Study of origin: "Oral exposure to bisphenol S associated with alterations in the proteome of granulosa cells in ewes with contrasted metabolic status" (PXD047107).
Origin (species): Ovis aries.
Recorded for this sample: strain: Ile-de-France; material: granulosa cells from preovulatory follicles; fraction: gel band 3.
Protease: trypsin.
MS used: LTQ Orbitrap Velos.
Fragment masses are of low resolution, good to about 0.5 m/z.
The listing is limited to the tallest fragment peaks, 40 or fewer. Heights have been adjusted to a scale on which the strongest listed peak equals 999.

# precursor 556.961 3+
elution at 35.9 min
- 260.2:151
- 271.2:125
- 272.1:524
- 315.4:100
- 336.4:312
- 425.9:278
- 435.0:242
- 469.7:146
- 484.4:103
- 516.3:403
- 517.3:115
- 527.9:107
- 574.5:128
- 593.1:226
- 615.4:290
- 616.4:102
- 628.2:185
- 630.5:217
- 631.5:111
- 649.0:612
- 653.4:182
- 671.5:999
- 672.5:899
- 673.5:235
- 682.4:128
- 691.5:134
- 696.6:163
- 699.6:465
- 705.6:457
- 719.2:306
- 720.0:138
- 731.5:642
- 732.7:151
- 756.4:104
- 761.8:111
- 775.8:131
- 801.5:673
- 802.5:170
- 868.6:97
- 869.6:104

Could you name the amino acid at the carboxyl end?
Lysine [K].

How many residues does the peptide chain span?
The peptide has 14 residues.

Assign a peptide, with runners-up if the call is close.
RDPFVGEHTEQILK (prob. 0.99)

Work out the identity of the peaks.
260.2 = y2 | 272.1 = b2 | 435.0 = y7^2+ | 469.7 = b8^2+ | 484.4 = y4-NH3 | 516.3 = b4 | 517.3 = b4 13C | 527.9 = y9^2+ | 615.4 = b5 | 616.4 = b5 13C | 630.5 = y5 | 631.5 = y5 13C | 649.0 = b11^2+ | 696.6 = b12-H2O^2+ | 699.6 = y12^2+ | 705.6 = b12^2+ | 731.5 = y6 | 732.7 = y6 13C | 761.8 = b13^2+ | 801.5 = b7 | 802.5 = b7 13C | 868.6 = y7

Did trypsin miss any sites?
1 altogether: after R1.

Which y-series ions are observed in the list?
y2, y5, y6, y7, y9 and y12.

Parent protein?
Alpha-methylacyl-CoA racemase (JEQ12_006929, A0A835ZT89), residues 342 to 355; the same sequence is also encoded elsewhere (other genes: 1).